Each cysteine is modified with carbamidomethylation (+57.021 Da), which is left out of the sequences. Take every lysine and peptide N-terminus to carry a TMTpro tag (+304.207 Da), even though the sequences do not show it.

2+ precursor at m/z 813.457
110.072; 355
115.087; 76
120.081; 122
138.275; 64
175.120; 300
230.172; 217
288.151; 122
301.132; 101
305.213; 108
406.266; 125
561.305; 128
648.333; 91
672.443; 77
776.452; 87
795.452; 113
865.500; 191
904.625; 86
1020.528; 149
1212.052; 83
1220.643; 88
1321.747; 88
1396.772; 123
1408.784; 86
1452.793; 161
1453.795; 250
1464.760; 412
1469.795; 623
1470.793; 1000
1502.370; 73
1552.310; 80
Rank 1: TSLSTALSSGLER - confident
Intensity explained: 21%; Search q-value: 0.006; From protein: Rab11 family-interacting protein 5 (Rab11fip5, Q8R361); Residues the ladder does not order: S2-L3, S4-A6, S9-E12
Explained peaks:
| m/z | ion |
|---|---|
| 175.120 | y1 |
| 406.266 | b1 |
| 561.305 | y5 |
| 648.333 | y6 |
| 776.452 | b5-H2O |
| 865.500 | b6 |
| 1020.528 | y10 |
| 1220.643 | y12 |

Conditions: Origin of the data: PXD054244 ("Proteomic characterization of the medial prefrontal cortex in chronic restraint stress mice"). The sample was prepared from Mus musculus. Enzyme: trypsin. Instrument of acquisition: Orbitrap Fusion Lumos.